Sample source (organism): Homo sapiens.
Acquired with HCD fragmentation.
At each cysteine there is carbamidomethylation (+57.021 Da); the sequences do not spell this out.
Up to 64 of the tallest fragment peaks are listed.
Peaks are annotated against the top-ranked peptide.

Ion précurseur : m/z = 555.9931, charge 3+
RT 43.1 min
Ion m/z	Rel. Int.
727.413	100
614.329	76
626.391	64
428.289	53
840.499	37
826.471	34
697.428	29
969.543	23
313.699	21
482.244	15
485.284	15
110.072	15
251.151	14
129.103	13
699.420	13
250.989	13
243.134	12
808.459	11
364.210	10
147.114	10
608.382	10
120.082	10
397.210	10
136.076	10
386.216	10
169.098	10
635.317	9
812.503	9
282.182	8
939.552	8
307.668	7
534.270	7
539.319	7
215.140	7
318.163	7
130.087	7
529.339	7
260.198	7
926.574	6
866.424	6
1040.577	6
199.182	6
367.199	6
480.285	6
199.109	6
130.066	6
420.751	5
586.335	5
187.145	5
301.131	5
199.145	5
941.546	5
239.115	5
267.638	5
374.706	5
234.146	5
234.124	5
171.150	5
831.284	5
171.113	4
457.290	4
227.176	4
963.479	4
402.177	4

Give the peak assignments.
[(147.11, "y1 +K"), (260.20, "y2 +L"), (428.29, "y4 +PA"), (529.34, "y5 +T"), (626.39, "y6 +P"), (313.70, "y6²⁺"), (697.43, "y7 +A"), (826.47, "y8 +E"), (939.55, "y9 +L"), (386.22, "b3 +RTQ"), (485.28, "b4 +V"), (614.33, "b5 +E"), (307.67, "b5²⁺"), (727.41, "b6 +L"), (364.21, "b6²⁺"), (840.50, "b7 +L"), (420.75, "b7²⁺"), (969.54, "b8 +E"), (1040.58, "b9 +A"), (129.10, "y1-H2O"), (130.09, "y1-NH3"), (608.38, "y6-H2O"), (808.46, "y8-H2O"), (457.29, "a4"), (586.34, "a5"), (699.42, "a6"), (812.50, "a7"), (941.55, "a8"), (169.10, "int(AP)"), (171.11, "int(PT-CO)"), (199.11, "int(PT)"), (199.18, "int(LL-CO)"), (215.14, "int(EL-CO)"), (227.18, "int(LL)"), (243.13, "int(EL)"), (282.18, "int(PAL)"), (367.20, "int(APTP)"), (480.29, "int(PTPAL)")]

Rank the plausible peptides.
RTQVELLEAPTPALK
Confidence in the match: very high, 99%